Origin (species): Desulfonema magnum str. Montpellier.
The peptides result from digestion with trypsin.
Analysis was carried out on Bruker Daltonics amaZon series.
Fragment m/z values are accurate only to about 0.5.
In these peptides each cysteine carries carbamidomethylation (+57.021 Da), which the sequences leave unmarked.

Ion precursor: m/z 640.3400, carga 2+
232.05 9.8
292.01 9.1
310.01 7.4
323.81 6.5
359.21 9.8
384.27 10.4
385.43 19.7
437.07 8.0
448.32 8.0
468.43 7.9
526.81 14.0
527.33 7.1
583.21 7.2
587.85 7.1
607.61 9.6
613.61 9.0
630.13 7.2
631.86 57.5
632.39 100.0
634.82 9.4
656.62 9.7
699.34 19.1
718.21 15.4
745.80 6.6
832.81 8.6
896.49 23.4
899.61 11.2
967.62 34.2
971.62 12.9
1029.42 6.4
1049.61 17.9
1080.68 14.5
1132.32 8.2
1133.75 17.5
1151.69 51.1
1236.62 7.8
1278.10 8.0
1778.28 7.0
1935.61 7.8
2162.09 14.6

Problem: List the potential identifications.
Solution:
#1 KAIAEWLGTYK (0.99)

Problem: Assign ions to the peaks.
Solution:
y(2)	310.01
b(4)	384.27
y(4)	468.43
b(6)	699.34
y(7)	896.49
y(8)	967.62
y(9)	1080.68
b(10)	1133.75
y(10)	1151.69

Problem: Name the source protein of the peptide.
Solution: Uncharacterized protein (dnm_047640, A0A975BNC4), residues 52 to 62.